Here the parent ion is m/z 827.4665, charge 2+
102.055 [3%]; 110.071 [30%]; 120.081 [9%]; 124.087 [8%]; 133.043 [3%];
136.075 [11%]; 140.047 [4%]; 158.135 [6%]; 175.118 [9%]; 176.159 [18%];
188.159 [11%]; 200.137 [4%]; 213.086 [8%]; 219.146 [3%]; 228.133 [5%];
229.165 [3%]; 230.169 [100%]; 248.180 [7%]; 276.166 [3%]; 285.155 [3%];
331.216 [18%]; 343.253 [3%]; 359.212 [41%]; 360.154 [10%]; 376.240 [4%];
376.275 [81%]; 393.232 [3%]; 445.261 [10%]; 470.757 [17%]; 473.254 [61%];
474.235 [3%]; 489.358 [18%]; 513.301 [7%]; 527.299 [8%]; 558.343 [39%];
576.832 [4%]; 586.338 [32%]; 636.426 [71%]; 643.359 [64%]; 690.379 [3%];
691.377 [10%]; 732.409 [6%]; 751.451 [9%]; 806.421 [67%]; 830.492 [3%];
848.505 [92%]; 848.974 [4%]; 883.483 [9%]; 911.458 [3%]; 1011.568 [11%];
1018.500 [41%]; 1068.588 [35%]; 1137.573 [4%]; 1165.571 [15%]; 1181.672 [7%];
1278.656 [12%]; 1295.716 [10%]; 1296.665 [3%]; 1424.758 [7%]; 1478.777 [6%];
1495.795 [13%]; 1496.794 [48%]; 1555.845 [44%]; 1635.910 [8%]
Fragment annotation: 102.055 is immonium E, 120.081 is immonium F, 136.075 is immonium Y, 200.137 is internal NI-CO, 213.086 is internal PD, 228.133 is internal NI, 230.169 is cleaved tag, 285.155 is internal NIG, 331.216 is a1, 359.212 is b1, 360.154 is internal PDF, 376.275 is y1, 445.261 is a2, 473.254 is b2, 489.358 is y2, 558.343 is a3, 586.338 is b3, 636.426 is y3, 643.359 is b4, 751.451 is y4, 806.421 is b5, 830.492 is y5-H2O, 848.505 is y5, 1011.568 is y6, 1018.500 is b7, 1068.588 is y7, 1137.573 is a8, 1165.571 is b8, 1181.672 is y8, 1278.656 is b9, 1295.716 is y9
Candidate: [+229.1629]-ENIGYPDFIK[+229.1629]
Est. probability: 0.99
Monoisotopic mass: 1652.9180 Da
Matched intensity: 74%
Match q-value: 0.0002
Stretches of unproven order: none

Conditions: Origin (species): Nematostella vectensis. Conditions of this sample: material: decellularized mesoglea (extracellular matrix). Protease for the digest: trypsin. The measurements were made on Q Exactive.